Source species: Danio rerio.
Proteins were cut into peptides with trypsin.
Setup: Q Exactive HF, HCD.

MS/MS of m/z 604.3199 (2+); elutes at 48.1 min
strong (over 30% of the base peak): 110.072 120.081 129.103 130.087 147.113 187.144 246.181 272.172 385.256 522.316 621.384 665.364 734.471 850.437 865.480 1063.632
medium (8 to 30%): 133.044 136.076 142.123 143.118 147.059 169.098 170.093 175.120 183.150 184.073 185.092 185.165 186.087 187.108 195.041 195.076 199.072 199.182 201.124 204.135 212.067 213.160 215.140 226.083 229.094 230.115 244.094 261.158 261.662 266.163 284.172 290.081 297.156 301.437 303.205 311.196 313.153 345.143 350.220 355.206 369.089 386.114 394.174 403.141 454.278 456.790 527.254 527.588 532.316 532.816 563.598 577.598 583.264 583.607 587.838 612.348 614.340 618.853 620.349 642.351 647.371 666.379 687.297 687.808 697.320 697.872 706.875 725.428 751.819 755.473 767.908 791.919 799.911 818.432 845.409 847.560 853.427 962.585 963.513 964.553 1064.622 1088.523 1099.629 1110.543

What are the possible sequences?
ENVSLGQYLGK (99%)

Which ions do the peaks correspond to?
129.10: y(1)-H2O, 130.09: y(1)-NH3, 136.08: imm Y, 147.11: y(1), 187.11: y(2)-NH3, 204.14: y(2), 226.08: b(2)-H2O, 244.09: b(2), 665.36: y(6), 865.48: y(8), 964.55: y(9)

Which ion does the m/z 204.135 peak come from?
mz=204.135; ion=y(2); description=the last 2 residues (GK), charge 1+

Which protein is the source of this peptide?
Selenoprotein L (selenol, A0A8M1NX36), residues 136 to 146.

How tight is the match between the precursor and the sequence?
The m/z calculates to 604.3195, so the error is +0.7 ppm.